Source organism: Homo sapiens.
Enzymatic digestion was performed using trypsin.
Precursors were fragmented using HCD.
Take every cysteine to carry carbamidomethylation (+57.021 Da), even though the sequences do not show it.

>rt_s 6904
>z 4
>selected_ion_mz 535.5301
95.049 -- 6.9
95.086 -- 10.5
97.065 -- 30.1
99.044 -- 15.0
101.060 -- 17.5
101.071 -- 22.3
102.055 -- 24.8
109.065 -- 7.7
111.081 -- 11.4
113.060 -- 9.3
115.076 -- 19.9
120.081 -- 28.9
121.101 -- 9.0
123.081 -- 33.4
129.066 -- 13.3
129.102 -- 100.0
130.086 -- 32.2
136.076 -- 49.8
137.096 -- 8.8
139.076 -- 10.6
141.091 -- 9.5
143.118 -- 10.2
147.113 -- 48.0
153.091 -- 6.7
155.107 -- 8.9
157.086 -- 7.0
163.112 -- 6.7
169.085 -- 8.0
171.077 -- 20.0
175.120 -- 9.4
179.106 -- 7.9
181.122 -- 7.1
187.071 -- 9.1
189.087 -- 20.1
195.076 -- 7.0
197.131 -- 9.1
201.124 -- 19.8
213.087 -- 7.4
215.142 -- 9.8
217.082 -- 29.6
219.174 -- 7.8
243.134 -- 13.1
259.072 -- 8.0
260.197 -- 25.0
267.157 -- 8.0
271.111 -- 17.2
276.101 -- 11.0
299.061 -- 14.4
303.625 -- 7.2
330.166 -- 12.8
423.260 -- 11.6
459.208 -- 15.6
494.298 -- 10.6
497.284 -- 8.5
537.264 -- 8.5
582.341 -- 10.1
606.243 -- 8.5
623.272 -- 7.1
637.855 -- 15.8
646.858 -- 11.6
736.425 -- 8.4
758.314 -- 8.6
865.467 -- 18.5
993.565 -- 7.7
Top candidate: TDLEM[Oxidation]QIEGLKEELAYLK [secure]
Theoretical neutral mass: 2138.0817 Da
Source protein: Keratin, type I cytoskeletal 19 (KRT19, P08727)
Residues: 198-215
Species: Homo sapiens
Measured neutral mass: 2138.091 Da
Identified fragments: imm Q at 101.071, imm E at 102.055, y1-H2O at 129.102, y1-NH3 at 130.086, imm Y at 136.076, y1 at 147.113, a2 at 189.087, b2 at 217.082, y2 at 260.197, b3 at 330.166, y3 at 423.260, b4 at 459.208, y4 at 494.298, y8++ at 497.284, y10++ at 582.341, b5 at 606.243, y11-H2O++ at 637.855, y11++ at 646.858, y6 at 736.425, y7 at 865.467, y8 at 993.565